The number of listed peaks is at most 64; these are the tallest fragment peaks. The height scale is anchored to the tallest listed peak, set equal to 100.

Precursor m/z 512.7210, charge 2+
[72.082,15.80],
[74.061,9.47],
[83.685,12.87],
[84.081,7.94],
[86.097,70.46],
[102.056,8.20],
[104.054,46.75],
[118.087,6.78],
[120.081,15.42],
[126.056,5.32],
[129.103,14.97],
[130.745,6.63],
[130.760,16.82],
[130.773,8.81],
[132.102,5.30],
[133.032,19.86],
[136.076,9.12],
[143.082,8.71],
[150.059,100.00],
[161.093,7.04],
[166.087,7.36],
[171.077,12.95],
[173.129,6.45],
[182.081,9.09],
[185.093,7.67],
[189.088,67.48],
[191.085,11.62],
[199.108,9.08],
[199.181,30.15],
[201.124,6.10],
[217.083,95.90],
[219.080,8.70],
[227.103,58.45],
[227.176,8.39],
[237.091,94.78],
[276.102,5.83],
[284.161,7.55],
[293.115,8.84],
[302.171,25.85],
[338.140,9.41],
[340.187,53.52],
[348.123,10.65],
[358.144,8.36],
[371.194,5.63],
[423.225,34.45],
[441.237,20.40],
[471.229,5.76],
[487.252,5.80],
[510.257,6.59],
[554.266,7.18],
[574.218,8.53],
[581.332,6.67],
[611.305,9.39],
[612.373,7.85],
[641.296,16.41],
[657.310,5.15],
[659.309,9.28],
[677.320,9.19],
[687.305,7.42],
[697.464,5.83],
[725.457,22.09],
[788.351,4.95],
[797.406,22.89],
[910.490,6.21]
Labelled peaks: 150.059 -> y1, 217.083 -> b2, 237.091 -> y2, 86.097 -> imm. L/I, 189.088 -> a2, 227.103 -> int PE, 340.187 -> int PEL, 104.054 -> imm. M, 302.171 -> int LTS, 441.237 -> int PELT, 348.123 -> b3, 74.061 -> imm. T, 338.140 -> y3, 659.309 -> y6-H2O, 677.320 -> y6, 199.108 -> int PE-CO, 219.080 -> y2-H2O, 574.218 -> b5, 358.144 -> int EMP, 102.056 -> imm. E, 284.161 -> int LTS-H2O, 687.305 -> b6, 471.229 -> int MPEL, 788.351 -> b7
ID: SEMPELTSM
Probability: 0.99
Monoisotopic mass: 1023.4253 Da; Bonds covered: 6 of 8; Protein match: Myeloperoxidase (MPO, P05164); Protein positions: 407-415; Measured neutral mass: 1023.427 Da

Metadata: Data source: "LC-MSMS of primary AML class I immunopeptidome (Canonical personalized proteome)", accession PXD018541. The sample was taken from Homo sapiens. Digestion protocol: none (no protease). The data come from Q Exactive HF.